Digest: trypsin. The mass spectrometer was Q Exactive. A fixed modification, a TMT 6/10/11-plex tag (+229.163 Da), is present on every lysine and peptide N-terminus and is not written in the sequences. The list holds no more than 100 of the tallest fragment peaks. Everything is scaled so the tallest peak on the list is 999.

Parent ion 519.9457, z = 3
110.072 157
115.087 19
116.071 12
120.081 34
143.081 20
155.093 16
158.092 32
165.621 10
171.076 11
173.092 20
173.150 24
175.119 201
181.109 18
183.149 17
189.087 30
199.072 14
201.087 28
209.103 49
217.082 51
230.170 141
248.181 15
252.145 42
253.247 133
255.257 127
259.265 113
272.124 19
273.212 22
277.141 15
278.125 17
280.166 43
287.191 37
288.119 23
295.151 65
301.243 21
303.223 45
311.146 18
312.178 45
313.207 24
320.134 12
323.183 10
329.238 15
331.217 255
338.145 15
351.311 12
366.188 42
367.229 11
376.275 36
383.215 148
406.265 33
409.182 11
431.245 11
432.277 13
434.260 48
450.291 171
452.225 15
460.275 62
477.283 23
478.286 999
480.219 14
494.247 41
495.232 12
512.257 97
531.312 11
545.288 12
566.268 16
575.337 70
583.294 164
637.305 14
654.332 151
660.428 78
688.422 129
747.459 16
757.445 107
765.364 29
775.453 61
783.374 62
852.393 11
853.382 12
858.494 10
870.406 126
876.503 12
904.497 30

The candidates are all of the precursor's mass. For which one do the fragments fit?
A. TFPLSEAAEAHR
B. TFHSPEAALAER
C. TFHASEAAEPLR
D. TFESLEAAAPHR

A. b and y ions that find a matching peak: 14 for A, 4 for B, 3 for C and 4 for D.

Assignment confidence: 99%
Labelled peaks: 478.286: b2 | 331.217: b1 | 175.119: y1 | 450.291: a2 | 583.294: y5 | 110.072: immonium H | 654.332: y6 | 383.215: y3 | 230.170: intact tag | 688.422: b4 | 870.406: y8 | 757.445: b5-H2O | 512.257: y4 | 660.428: a4 | 575.337: b3 | 295.151: y2-NH3 | 783.374: y7 | 460.275: b2-H2O | 775.453: b5 | 217.082: internal SE | 209.103: internal AH | 312.178: y2 | 303.223: a1 | 366.188: y3-NH3 | 494.247: y4-H2O | 120.081: immonium F | 158.092: y1-NH3 | 904.497: b6 | 189.087: internal SE-CO | 765.364: y7-H2O | 201.087: internal EA | 288.119: internal SEA | 143.081: internal AA | 173.092: internal EA-CO | 272.124: internal EAA | 115.087: internal AA-CO | 181.109: internal AH-CO | 566.268: y5-NH3 | 747.459: a5 | 338.145: internal EAH | 199.072: internal SE-H2O | 637.305: y6-NH3 | 853.382: y8-NH3 | 495.232: y4-NH3 | 320.134: internal EAH-H2O | 876.503: a6 | 852.393: y8-H2O | 409.182: internal AEAH